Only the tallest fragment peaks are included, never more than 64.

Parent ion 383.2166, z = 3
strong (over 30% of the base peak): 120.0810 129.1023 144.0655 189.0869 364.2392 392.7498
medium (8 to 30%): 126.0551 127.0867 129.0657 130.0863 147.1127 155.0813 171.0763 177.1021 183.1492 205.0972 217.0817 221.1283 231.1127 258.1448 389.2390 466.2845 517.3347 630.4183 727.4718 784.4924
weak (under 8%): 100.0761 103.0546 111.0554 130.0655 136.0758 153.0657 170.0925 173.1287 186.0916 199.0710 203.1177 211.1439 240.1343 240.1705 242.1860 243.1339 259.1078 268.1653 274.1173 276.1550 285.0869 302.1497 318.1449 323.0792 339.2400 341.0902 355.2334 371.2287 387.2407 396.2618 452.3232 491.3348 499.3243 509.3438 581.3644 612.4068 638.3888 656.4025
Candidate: DTFGPLKLEK
Confidence: near certain
Also possible: -
Bonds covered: 8 of 9 | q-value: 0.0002 | From protein: Complement C4 (LOC106573398, A0ABM3EVL7) | Position in protein: 1581-1590 | Measured neutral mass: 1146.628 Da | Stretches of unproven order: D1-T2
Labelled peaks: y1 at 147.1127, y2 at 276.1550, y3 at 389.2390, y4 at 517.3347, y5 at 630.4183, y6 at 727.4718, y6++ at 364.2392, y7 at 784.4924, y7++ at 392.7498, y8++ at 466.2845, b2 at 217.0817, y1-H2O at 129.1023, y1-NH3 at 130.0863, y2-H2O at 258.1448, y3-H2O at 371.2287, y4-H2O at 499.3243, y5-H2O at 612.4068, y6-H2O++ at 355.2334, b2-H2O at 199.0710, a2 at 189.0869, internal GP-CO at 127.0867, internal GP at 155.0813, internal FG-CO at 177.1021, internal PL-CO at 183.1492, internal FG at 205.0972, internal PL at 211.1439, internal LK at 242.1860, internal LE at 243.1339, internal GPL at 268.1653, internal FGP at 302.1497, internal PLK at 339.2400, internal GPLK at 396.2618, internal PLKL at 452.3232, internal PLKLE at 581.3644, imm. F at 120.0810

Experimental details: The origin of the sample is Salmo salar. Experimental condition: material: blood serum. For digestion, trypsin was used. Mass spectrometer Q Exactive, fragmentation HCD.